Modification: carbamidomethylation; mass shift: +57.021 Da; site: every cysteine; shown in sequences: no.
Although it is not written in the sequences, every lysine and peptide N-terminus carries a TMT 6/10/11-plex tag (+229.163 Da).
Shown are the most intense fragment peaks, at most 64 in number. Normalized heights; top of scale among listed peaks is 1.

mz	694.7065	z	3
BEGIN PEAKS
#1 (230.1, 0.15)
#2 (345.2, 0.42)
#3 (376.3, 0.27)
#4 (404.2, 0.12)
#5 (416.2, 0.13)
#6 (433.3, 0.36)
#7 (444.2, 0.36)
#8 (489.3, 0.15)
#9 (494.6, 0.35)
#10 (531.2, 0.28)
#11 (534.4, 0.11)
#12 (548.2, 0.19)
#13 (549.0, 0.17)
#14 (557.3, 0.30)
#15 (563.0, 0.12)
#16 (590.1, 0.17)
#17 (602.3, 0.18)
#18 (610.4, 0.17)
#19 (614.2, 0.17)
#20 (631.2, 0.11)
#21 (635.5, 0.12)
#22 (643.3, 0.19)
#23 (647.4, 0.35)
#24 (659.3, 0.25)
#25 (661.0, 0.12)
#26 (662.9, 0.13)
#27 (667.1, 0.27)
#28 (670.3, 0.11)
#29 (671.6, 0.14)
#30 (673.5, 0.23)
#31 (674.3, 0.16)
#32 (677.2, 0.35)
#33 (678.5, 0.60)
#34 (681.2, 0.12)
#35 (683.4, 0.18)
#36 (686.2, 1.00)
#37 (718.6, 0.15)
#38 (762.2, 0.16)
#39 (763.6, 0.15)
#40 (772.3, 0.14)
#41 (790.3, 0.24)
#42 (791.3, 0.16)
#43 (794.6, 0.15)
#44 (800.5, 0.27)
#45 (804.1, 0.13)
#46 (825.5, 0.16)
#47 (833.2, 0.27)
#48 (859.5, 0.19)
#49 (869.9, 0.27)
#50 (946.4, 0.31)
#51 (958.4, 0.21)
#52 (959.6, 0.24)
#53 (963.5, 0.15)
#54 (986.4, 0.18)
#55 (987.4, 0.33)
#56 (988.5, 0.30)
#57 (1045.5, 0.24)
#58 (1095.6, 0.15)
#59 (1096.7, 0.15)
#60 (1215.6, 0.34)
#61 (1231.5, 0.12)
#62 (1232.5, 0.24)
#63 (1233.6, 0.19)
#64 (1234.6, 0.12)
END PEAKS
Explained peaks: 345.2: b1 | 376.3: y1 | 416.2: y2-NH3 | 433.3: y2 | 444.2: b6(2+) | 494.6: y7(2+) | 548.2: y3 or b8(2+) | 563.0: y8(2+) | 643.3: b4 | 647.4: y4 | 661.0: b10(2+) | 718.6: b11(2+) | 825.5: b13(2+) | 859.5: a6 | 987.4: y7 | 1095.6: b8
Peptide: N(deam)NLAFPAHPQDVDGK (confidence 70%) / NN(deam)LAFPAHPQDVDGK (confidence 30%)
These differ only in where the modification sits.
Organism: Homo sapiens
Observed mass: 2081.098 Da

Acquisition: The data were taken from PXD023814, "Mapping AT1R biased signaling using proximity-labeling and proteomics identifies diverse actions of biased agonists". The analysed material came from Homo sapiens. The sample: material: cells (streptavidin-enriched proximity-labeled proteins); genotype: doxycycline-inducible AT1R-APEX overexpression; extract: biotin-streptavidin enrichment; method: TMT multiplexed labeling, Orbitrap. Digested with trypsin. Fragmentation mode: CID. The fragment scans are low resolution (about ±0.5 m/z).